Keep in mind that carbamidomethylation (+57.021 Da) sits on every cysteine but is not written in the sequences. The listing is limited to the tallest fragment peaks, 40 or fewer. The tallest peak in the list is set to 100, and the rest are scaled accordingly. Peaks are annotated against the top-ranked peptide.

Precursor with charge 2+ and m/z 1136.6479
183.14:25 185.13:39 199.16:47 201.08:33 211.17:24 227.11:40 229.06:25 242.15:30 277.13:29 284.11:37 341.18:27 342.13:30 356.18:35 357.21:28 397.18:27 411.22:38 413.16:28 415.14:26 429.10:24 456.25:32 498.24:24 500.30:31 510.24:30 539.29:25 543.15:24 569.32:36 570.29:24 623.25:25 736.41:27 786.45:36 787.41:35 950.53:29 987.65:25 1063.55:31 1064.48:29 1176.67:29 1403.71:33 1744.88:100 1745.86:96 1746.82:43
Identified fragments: y1 +R[Label:13C(6)15N(4)] at 185.13, y5 at 623.25, y6 +L at 736.41, y8 +TL at 950.53, y9 +L at 1063.55, y10 +L at 1176.67, y12 +NL at 1403.71, y15 +PLM at 1744.88, b2 +LI at 227.11, b3 +D at 342.13, b4 +S at 429.10, b4-H2O at 411.22, b5-H2O at 510.24, a2 at 199.16, a5 at 500.30, y15 iso1 at 1745.86
Peptide matches:
#1 LIDSVPLMNLLLTLLSTSYR[Label:13C(6)15N(4)], high, 99%
Modified residues: a heavy SILAC label on R20
Theoretical neutral mass: 2271.2788 Da
Backbone bonds with an ion: 11 of 19
Organism: Homo sapiens
Measured neutral mass: 2271.281 Da

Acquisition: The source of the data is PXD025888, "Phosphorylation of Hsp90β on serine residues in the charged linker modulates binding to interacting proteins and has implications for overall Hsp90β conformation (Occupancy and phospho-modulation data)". The sample was prepared from Homo sapiens. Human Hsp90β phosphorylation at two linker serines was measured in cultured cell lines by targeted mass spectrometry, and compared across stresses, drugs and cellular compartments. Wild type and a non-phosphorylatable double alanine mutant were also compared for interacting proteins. Acquired on Orbitrap Fusion. MS2 resolution: low (0.5 m/z tolerance).